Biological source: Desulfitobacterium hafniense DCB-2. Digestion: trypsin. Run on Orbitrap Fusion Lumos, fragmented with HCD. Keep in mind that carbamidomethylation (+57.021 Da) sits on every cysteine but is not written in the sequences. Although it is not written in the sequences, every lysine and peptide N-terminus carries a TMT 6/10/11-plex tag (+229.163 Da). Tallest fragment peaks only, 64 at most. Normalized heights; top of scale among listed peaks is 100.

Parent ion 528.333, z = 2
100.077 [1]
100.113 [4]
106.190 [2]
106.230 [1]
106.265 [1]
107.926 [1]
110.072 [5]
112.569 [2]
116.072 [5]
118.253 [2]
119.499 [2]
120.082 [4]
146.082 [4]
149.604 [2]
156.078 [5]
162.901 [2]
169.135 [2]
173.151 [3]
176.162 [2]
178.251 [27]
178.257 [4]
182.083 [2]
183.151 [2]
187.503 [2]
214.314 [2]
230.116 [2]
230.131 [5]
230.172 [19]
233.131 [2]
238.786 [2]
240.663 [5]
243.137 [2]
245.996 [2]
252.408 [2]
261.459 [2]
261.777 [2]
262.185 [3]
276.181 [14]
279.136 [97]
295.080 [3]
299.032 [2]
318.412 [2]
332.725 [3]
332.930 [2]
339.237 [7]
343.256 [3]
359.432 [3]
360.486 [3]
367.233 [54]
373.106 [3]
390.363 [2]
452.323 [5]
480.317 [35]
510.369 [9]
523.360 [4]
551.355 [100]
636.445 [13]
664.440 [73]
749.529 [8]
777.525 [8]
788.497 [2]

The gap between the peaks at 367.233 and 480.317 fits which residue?
The two peaks differ by 113.084; this matches leucine or isoleucine (L/I), residue mass 113.084.

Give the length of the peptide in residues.
Number of residues: 7.

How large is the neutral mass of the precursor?
(m/z − 1.00728) × 2 = 1054.651 Da.

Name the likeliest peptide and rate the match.
HIALLPY (95%)

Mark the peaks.
182.083 = y1+ +Y, 279.136 = y2+ +P, 367.233 = b1+ +H, 480.317 = b2+ +I, 551.355 = b3+ +A, 664.440 = b4+ +L, 332.725 = b4++, 777.525 = b5+ +L, 339.237 = a1+, 452.323 = a2+, 523.360 = a3+, 636.445 = a4+, 749.529 = a5+, 110.072 = imm(H), 230.172 = whole tag

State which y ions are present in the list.
y1 and y2.